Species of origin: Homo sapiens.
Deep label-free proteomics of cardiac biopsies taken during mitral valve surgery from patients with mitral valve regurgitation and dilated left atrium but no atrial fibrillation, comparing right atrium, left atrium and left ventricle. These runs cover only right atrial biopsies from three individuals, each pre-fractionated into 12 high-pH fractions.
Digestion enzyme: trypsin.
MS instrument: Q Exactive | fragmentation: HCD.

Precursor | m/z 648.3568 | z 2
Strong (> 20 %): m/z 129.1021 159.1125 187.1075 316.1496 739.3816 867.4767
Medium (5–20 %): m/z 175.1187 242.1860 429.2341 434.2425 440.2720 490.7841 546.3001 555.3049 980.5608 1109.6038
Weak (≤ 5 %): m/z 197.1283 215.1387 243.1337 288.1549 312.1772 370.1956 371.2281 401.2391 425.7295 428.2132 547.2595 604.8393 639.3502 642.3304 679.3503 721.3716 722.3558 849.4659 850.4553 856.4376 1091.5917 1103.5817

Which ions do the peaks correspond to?
m/z 175.1187: y1 +R
m/z 312.1772: y2 +H
m/z 440.2720: y3 +K
m/z 642.3304: y5 +SD
m/z 739.3816: y6 +P
m/z 370.1956: y6 2+
m/z 867.4767: y7 +K
m/z 434.2425: y7 2+
m/z 980.5608: y8 +I
m/z 490.7841: y8 2+
m/z 1109.6038: y9 +E
m/z 604.8393: y10 2+ +V
m/z 187.1075: b2 +SV
m/z 316.1496: b3 +E
m/z 429.2341: b4 +I
m/z 856.4376: b8
m/z 721.3716: y6-H2O
m/z 722.3558: y6-NH3
m/z 849.4659: y7-H2O
m/z 850.4553: y7-NH3
m/z 425.7295: y7-NH3 2+
m/z 1091.5917: y9-H2O
m/z 546.3001: y9-H2O 2+
m/z 1103.5817: b10-H2O
m/z 159.1125: a2
m/z 288.1549: a3
m/z 401.2391: a4
m/z 639.3502: prec-H2O 2+
m/z 215.1387: EI-CO internal
m/z 242.1860: IK internal
m/z 243.1337: EI internal
m/z 371.2281: EIK internal
m/z 428.2132: KPSD internal

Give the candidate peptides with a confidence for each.
SVEIKPSDKHR [0.99]

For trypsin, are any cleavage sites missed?
The chain stayed uncut after K9, which makes 1.

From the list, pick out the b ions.
b2, b3, b4 and b8.